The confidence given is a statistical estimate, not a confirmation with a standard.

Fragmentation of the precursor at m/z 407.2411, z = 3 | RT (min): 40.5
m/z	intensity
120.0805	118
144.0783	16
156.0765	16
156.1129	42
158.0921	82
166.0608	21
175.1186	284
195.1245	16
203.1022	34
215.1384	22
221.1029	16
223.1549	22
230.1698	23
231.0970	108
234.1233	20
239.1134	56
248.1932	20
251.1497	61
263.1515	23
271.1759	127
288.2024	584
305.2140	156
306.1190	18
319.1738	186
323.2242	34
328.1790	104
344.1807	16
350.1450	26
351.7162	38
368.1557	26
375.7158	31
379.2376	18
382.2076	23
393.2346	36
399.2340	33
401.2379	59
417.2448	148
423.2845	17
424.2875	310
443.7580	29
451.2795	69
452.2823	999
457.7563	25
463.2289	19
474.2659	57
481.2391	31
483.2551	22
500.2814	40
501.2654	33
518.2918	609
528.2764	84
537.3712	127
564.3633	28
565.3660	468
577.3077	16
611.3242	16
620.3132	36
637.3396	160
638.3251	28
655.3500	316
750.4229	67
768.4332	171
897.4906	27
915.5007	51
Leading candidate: (+304.21)-FLHTEIR [very high]
Calculated monoisotopic mass: 1218.7045 Da
Precursor error: -2.5 ppm
Matched intensity: 88%
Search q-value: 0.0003
Protein: Presequence protease, mitochondrial (PITRM1, Q5JRX3)
Protein's organism: Homo sapiens
Residues the ladder does not order: none
Peak identities: [(452.2823, "b1"), (518.2918, "y4"), (288.2024, "y2"), (565.3660, "b2"), (655.3500, "y5"), (424.2875, "a1"), (175.1186, "y1"), (319.1738, "y5-H2O++"), (768.4332, "y6"), (637.3396, "y5-H2O"), (305.2140, "intact tag"), (417.2448, "y3"), (271.1759, "y2-NH3"), (537.3712, "a2"), (120.0805, "Imm-F"), (231.0970, "internal TE"), (328.1790, "y5++"), (158.0921, "y1-NH3"), (750.4229, "y6-H2O"), (251.1497, "internal LH"), (401.2379, "precursor-H2O+++"), (239.1134, "internal HT"), (500.2814, "y4-H2O"), (351.7162, "b3++"), (393.2346, "b4-H2O++"), (203.1022, "internal TE-CO"), (501.2654, "y4-NH3"), (399.2340, "y3-H2O"), (375.7158, "y6-H2O++"), (481.2391, "internal LHTE"), (638.3251, "y5-NH3"), (368.1557, "internal HTE"), (350.1450, "internal HTE-H2O"), (457.7563, "b5-H2O++"), (223.1549, "internal LH-CO"), (221.1029, "internal HT-H2O"), (344.1807, "internal TEI")]

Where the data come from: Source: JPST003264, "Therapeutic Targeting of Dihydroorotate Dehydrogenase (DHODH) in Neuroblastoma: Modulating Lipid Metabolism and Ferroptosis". Organism of origin: Homo sapiens. The sample: strain: SK-N-BE(2)C; material: cells; medium: DMEM with 10% fetal bovine serum; mixed conditions: Regorafenib vs DMSO vehicle, DHODH shRNA knockdown vs LacZ control; fraction: fraction 7. Digestion of the proteins employed trypsin. The spectra come from Orbitrap Fusion Lumos, and fragmentation was by HCD.